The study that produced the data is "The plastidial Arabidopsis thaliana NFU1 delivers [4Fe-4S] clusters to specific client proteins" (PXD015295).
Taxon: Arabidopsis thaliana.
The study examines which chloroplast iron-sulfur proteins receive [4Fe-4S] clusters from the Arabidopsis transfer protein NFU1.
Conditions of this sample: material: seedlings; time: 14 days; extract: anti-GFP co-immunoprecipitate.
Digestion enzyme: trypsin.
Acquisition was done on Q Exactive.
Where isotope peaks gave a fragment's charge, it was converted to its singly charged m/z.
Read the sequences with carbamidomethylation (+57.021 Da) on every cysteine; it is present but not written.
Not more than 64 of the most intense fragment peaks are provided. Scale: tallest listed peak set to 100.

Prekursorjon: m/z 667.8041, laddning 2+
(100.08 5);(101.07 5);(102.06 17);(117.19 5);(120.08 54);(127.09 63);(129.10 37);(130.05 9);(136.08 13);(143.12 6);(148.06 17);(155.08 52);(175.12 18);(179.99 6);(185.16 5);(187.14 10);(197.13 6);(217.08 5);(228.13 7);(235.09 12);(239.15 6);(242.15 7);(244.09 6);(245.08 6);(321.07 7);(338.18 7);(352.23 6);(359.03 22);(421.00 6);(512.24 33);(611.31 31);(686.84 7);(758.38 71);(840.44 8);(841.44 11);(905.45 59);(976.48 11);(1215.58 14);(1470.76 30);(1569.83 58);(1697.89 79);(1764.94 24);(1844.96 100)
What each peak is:
m/z 102.06: E immonium
m/z 120.08: F immonium
m/z 136.08: Y immonium
m/z 175.12: y1
m/z 244.09: b3
m/z 338.18: y2
m/z 512.24: y4
m/z 611.31: y5
m/z 758.38: y6
m/z 905.45: y7
m/z 976.48: y8
Proposed sequence: GGEDAFFVSSYR
Estimated confidence: high, 99%
Runners-up: none found
Elemental formula: C60H83N15O20
Calculated monoisotopic mass: 1333.5939 Da
Precursor error: -0.2 ppm
Intensity explained: 33%
Bond coverage: 8 of 11
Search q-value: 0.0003
Measured neutral mass: 1333.594 Da